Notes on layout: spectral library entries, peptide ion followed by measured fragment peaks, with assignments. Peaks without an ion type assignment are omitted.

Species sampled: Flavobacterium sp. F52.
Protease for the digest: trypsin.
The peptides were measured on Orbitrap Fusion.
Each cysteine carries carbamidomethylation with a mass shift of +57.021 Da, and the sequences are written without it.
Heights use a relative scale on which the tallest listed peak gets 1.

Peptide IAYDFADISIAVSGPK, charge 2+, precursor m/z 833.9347
1319.678 0.14 "y13", 1204.651 0.23 "y12", 1057.585 0.61 "y11", 986.549 0.65 "y10",
978.449 0.03 "b9-H2O", 909.432 0.03 "b8", 871.522 0.31 "y9", 824.931 0.07 "p-H2O²⁺",
796.355 0.17 "b7", 758.437 1.00 "y8", 741.870 0.08 "y14²⁺", 681.323 0.07 "b6",
671.410 0.24 "y7", 610.283 0.09 "b5", 582.290 0.15 "a5", 558.323 0.28 "y6",
497.201 0.18 "internal AYDF", 487.287 0.11 "y5", 463.215 0.25 "b4", 449.165 0.04 "internal DFAD",
447.220 0.14 "internal FADI", 426.165 0.11 "internal YDF", 388.215 0.24 "y4", 350.133 0.19 "internal AYD",
348.190 0.11 "b3", 334.138 0.03 "internal DFA", 301.186 0.08 "y3", 300.152 0.03 "internal ADI",
279.096 0.03 "internal YD", 263.102 0.04 "internal DF", 235.108 0.03 "internal AY"
Confidence in the match: 0.99

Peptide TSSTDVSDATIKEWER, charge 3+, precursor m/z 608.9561
1234.603 0.08 "y10", 1032.545 0.09 "y8", 961.510 0.14 "y7", 862.409 0.29 "y15²⁺",
860.453 0.19 "y6", 853.398 0.11 "y15-H2O²⁺", 818.892 1.00 "y14²⁺", 810.390 0.11 "y14-H2O²⁺ 13C",
809.884 0.08 "y14-H2O²⁺", 775.370 0.71 "y13²⁺", 766.365 0.09 "y13-H2O²⁺", 747.377 0.23 "y5",
724.851 0.68 "y12²⁺", 667.840 0.40 "y11²⁺ 13C", 667.338 0.40 "y11²⁺", 619.281 0.34 "y4",
617.802 0.70 "y10²⁺", 602.953 0.04 "p-H2O³⁺", 574.288 0.16 "y9²⁺", 573.268 0.04 "internal KEWE",
516.777 0.14 "y8²⁺", 492.192 0.07 "b5", 490.235 0.15 "y3", 403.180 0.05 "internal STDV",
304.115 0.04 "internal STD", 302.134 0.03 "internal DVS", 258.107 0.10 "b3-H2O"
Confidence in the match: 0.99

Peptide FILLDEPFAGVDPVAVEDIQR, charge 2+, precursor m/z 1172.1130
1317.674 0.05 "b12", 1297.674 0.18 "y12", 1203.641 0.08 "b11 13C", 1202.643 0.06 "b11",
1163.590 0.21 "p-NH3²⁺", 1163.105 0.05 "p-H2O²⁺", 1141.592 0.19 "y10", 1103.581 0.06 "b10",
1085.550 0.05 "b10-H2O", 1047.556 0.24 "b9 13C", 1046.551 0.20 "b9", 1042.041 0.17 "y19²⁺",
1026.560 0.21 "y9", 985.492 0.13 "y18²⁺", 975.512 0.10 "b8", 830.430 0.12 "y7",
828.442 0.13 "b7", 807.419 0.24 "y15²⁺ 13C", 806.919 0.17 "y15²⁺", 759.407 0.18 "y6",
758.394 0.11 "y14²⁺", 731.396 1.00 "b6", 713.387 0.07 "b6-H2O", 703.396 0.13 "a6",
660.330 0.32 "y5", 642.314 0.04 "y5-H2O", 602.354 0.43 "b5", 587.283 0.04 "internal PFAGVD",
584.342 0.23 "b5-H2O", 531.286 0.16 "y4", 487.324 0.13 "b4", 471.246 0.13 "internal LLDE",
416.260 0.05 "y3", 374.240 0.14 "b3", 261.162 0.10 "b2"
Confidence in the match: 0.99